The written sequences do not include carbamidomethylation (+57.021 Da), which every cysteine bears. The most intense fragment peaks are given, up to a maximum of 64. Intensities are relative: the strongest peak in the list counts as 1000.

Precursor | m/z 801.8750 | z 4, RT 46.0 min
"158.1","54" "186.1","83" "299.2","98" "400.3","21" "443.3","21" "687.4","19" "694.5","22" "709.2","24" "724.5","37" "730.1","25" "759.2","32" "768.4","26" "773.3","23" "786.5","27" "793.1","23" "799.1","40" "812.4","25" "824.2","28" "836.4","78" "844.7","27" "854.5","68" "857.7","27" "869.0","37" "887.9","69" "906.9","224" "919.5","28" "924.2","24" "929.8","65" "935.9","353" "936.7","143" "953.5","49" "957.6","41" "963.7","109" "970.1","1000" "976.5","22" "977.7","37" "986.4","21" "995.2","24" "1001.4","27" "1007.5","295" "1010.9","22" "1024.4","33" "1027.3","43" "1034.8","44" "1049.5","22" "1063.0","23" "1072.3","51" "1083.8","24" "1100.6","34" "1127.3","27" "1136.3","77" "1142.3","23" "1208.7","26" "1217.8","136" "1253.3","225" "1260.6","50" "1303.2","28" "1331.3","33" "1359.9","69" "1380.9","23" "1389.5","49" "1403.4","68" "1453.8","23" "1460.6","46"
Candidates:
  NAITSGGVAYQERPYHAECFVCATCSKK, probability 0.99
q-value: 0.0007
Observed mass: 3203.471 Da
Fragment assignments: y6 at 694.5; y7 at 854.5; y8 at 953.5; y9 at 1100.6; y10 at 1260.6; y11 at 1389.5; y12 at 1460.6; y17^2+ at 1072.3; y18^2+ at 1136.3; y19^2+ at 1217.8; y20^2+ at 1253.3; y22^2+ at 1331.3; y23^2+ at 1359.9; y23^3+ at 906.9; y24^2+ at 1403.4; y24^3+ at 935.9; y25^2+ at 1453.8; b2 at 186.1; b3 at 299.2; b4 at 400.3; y7-H2O at 836.4; a2 at 158.1; y16^2+ or y26^3+ at 1007.5

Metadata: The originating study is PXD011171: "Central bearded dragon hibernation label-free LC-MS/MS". The sample is from Pogona vitticeps. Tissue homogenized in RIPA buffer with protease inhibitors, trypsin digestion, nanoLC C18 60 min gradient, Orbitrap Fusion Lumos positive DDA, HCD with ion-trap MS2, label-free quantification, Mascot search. Enzymatic digestion was performed using trypsin. Spectrometer: Orbitrap Fusion Lumos. Low-resolution MS/MS; allow 0.5 m/z on fragment masses.